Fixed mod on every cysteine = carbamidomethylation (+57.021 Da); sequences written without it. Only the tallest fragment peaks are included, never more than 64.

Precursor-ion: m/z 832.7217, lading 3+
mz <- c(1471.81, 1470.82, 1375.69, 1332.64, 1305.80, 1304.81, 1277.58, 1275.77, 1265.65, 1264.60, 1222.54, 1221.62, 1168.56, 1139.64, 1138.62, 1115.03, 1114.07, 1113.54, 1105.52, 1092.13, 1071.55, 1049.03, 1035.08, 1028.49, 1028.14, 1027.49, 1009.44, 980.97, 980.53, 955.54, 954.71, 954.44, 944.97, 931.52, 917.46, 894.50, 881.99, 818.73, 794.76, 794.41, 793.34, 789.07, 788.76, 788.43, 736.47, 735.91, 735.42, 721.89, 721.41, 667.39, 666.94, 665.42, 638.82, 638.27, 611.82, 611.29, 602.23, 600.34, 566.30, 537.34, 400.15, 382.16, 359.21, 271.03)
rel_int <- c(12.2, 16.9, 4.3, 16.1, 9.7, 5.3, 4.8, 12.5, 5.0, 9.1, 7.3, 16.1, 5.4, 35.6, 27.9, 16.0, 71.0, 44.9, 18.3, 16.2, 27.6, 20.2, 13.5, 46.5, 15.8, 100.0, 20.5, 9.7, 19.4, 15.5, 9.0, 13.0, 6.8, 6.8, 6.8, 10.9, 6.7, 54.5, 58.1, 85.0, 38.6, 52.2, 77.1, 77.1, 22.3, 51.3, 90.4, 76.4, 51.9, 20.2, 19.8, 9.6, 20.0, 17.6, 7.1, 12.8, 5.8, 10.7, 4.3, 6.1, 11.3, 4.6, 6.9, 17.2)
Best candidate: [+43.0058]-GVRPATAEELAHGHPHGAGAHEHD (70%); or another sequence or form (30%)
Peak annotations:
m/z 271.03: y2
m/z 382.16: y3-H2O
m/z 400.15: y3
m/z 537.34: y4
m/z 602.23: y12-H2O++
m/z 611.29: y12++
m/z 638.82: b12++
m/z 665.42: y6
m/z 666.94: b13++
m/z 735.42: b14++
m/z 788.76: b23+++
m/z 793.34: y8
m/z 944.97: b19++
m/z 954.44: b9
m/z 980.53: b20++
m/z 1009.44: y10-H2O
m/z 1027.49: y10
m/z 1049.03: b21++
m/z 1113.54: b22++
m/z 1138.62: b11
m/z 1221.62: y12
m/z 1222.54: y12 isotope
m/z 1275.77: b12
m/z 1332.64: b13

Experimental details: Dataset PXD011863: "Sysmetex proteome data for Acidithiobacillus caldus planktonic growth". Sample origin: Acidithiobacillus caldus. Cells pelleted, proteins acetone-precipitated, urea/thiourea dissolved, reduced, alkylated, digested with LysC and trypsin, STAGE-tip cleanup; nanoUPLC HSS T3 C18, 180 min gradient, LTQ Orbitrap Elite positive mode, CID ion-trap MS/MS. The sample: material: planktonic cells. The peptides result from digestion with trypsin. These spectra were measured on LTQ Orbitrap Elite. Fragments were measured at unit resolution, so match them within 0.5 m/z.